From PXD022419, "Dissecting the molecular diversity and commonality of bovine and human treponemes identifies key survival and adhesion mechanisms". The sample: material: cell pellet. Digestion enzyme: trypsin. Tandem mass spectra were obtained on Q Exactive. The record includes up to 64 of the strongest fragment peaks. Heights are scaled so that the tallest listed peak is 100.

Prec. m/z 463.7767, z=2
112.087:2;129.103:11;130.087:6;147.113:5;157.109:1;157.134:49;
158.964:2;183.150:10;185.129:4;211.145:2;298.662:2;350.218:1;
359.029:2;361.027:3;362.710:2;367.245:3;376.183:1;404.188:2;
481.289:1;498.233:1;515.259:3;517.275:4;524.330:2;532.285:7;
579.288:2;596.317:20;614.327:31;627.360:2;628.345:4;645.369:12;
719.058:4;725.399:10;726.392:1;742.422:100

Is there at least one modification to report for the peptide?
No, nothing to report.

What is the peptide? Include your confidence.
AIPIRNDK (confidence 99%)

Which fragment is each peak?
{"147.11": "y1", "376.18": "y3", "532.29": "y4", "645.37": "y5", "742.42": "y6", "185.13": "b2", "129.10": "y1-H2O", "130.09": "y1-NH3", "515.26": "y4-NH3", "627.36": "y5-H2O", "628.35": "y5-NH3", "725.40": "y6-NH3", "362.71": "y6-H2O²⁺", "157.13": "a2", "183.15": "int(IP-CO)", "211.15": "int(IP)", "367.25": "int(PIR)", "481.29": "int(PIRN)", "596.32": "int(PIRND)", "112.09": "imm. R-NH3"}